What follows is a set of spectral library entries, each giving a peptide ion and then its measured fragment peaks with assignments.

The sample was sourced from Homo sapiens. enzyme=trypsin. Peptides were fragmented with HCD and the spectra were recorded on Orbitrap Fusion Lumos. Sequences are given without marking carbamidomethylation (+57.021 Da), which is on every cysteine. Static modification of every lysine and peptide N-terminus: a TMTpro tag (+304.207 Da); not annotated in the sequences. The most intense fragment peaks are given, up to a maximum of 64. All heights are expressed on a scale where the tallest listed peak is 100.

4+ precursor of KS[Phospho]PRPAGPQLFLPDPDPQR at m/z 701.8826
120.081[16.92%] <Imm-F>
175.119[10.69%] <y1>
185.092[5.73%] <int PD-CO>
213.087[11.76%] <int PD>
226.119[5.20%] <int PQ>
230.170[4.27%]
305.215[5.50%] <intact tag>
306.659[2.97%] <y5^2>
382.220[2.99%] <y3-H2O>
383.204[7.65%] <y3-NH3>
388.288[5.08%]
400.231[100.00%] <y3>
403.271[2.47%]
403.773[17.13%] <b2-H3PO4^2>
412.778[3.24%]
451.320[10.36%]
452.762[2.54%] <b2^2>
494.645[5.08%]
500.648[4.53%]
503.977[13.15%]
509.980[8.94%]
527.304[11.33%]
532.340[2.90%]
536.302[2.66%]
536.636[33.25%] <b9^3>
541.671[5.62%]
547.675[6.45%]
564.999[7.78%]
574.330[11.88%] <b10^3>
579.338[4.26%] <b4^2>
612.310[68.16%] <y5>
614.021[3.36%]
623.353[2.37%] <b11^3>
676.389[3.03%]
704.384[5.14%]
727.338[3.22%] <y6>
741.464[4.83%]
750.469[2.35%]
755.461[14.28%] <b9-H3PO4^2>
764.466[7.37%]
789.474[4.64%]
790.452[2.70%]
798.006[9.11%]
804.450[18.36%] <b9^2>
806.538[10.70%] <b2-H3PO4>
807.011[4.09%]
812.003[10.84%] <b10-H3PO4^2>
817.468[3.81%]
821.008[5.30%]
824.390[17.94%] <y7>
846.994[7.29%]
860.991[7.52%] <b10^2>
871.539[6.96%]
880.545[3.38%]
885.537[10.02%] <b11-H3PO4^2>
894.542[4.88%]
920.528[2.45%]
934.525[3.96%] <b11^2>
936.541[4.62%]
937.473[3.88%] <y8>
964.536[3.51%]
1049.625[2.76%]
1084.541[3.23%] <y9>
1289.699[3.72%]
Match probability: 99%

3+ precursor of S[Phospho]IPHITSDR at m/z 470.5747
110.071[15.76%] <Imm-H>
116.071[1.70%]
138.091[3.21%]
158.092[4.79%] <y1-NH3>
166.061[4.09%]
175.119[27.08%] <y1>
181.580[1.66%]
207.124[9.72%] <int PH-CO>
209.128[1.34%]
212.138[7.40%]
223.155[6.19%] <int HI-CO>
230.166[11.05%]
235.119[15.87%] <int PH>
240.133[1.27%]
248.194[3.80%]
251.150[5.30%] <int HI>
272.172[2.15%]
273.119[5.54%] <y2-NH3>
290.146[1.27%] <y2>
292.690[2.49%]
305.214[5.06%] <intact tag>
322.241[2.98%]
342.141[1.86%]
347.222[10.36%]
348.203[2.49%] <int IPH>
360.151[5.17%] <y3-NH3>
361.219[6.50%] <b4-H3PO4^2>
364.688[9.78%] <y6^2>
374.236[14.88%]
377.178[5.14%] <y3>
391.263[3.65%]
392.247[3.24%]
406.262[3.37%]
413.214[7.79%] <y7^2>
434.199[2.43%]
437.916[1.75%] <precursor-H3PO4^3>
443.189[1.53%]
451.320[1.87%]
459.325[30.05%]
460.215[1.84%] <y4-H2O>
461.199[3.54%] <y4-NH3>
478.225[38.75%] <y4>
486.317[2.34%]
487.320[100.00%] <b2-H3PO4>
505.331[6.28%]
540.384[1.44%]
547.284[2.07%]
554.257[1.55%]
567.288[1.53%] <b2-H2O>
573.299[3.71%] <y5-H2O>
574.283[1.78%] <y5-NH3>
584.373[3.32%] <b3-H3PO4>
591.309[45.36%] <y5>
651.310[1.79%] <int PHITSD>
664.341[1.29%] <b3-H2O>
665.345[1.38%]
668.336[1.30%]
710.357[1.34%] <y6-H2O>
711.342[1.40%] <y6-NH3>
721.431[2.06%] <b4-H3PO4>
728.368[19.45%] <y6>
807.410[1.49%] <y7-H2O>
825.421[20.00%] <y7>
1064.546[1.50%]
Match probability: 99%

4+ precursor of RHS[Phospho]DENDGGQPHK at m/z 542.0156
110.071[35.91%] <Imm-H>
136.062[15.23%]
142.061[4.93%]
166.061[8.72%]
175.119[22.11%]
181.580[8.59%]
207.124[15.53%] <int PH-CO>
230.170[7.46%]
235.119[23.75%] <int PH>
253.093[6.15%]
253.129[7.84%]
272.172[14.78%]
277.180[5.91%]
291.180[6.23%] <b2-NH3^2>
294.693[43.97%] <y2^2>
305.214[24.80%] <intact tag>
323.225[6.76%]
334.201[10.99%] <b3-H3PO4^2>
343.219[28.05%] <y3^2>
355.723[4.59%]
370.238[8.51%]
383.202[4.61%]
388.248[4.48%]
388.288[21.83%]
391.715[19.60%] <b4-H3PO4^2>
398.736[6.16%] <y4-NH3^2>
400.720[8.71%]
419.293[10.35%]
438.251[20.73%]
440.197[4.42%]
444.255[13.39%]
451.320[100.00%] <y1>
455.755[4.53%] <y6-NH3^2>
456.738[4.72%]
493.269[6.12%]
493.293[8.28%]
509.613[13.28%]
513.255[4.84%] <b6-H3PO4^2>
513.515[7.11%]
513.759[5.12%] <b6-H3PO4^2 M+1>
517.771[11.47%]
522.274[5.04%]
535.316[4.38%]
562.263[5.79%]
570.771[14.79%] <b7-H3PO4^2>
571.272[19.59%] <b7-H3PO4^2 M+1>
579.777[5.53%]
588.379[33.62%] <y2>
599.281[8.56%] <b8-H3PO4^2>
599.783[12.48%] <b8-H3PO4^2 M+1>
620.261[4.55%]
627.793[21.20%] <b9-H3PO4^2>
628.294[23.43%] <b9-H3PO4^2 M+1>
630.639[6.62%]
636.307[14.48%]
638.320[5.71%]
677.824[16.02%]
685.431[22.92%] <y3>
691.822[28.08%] <b10-H3PO4^2>
709.383[4.76%]
874.395[4.47%]
980.398[4.94%]
1094.440[5.77%]
1222.500[8.28%]
Match probability: 99%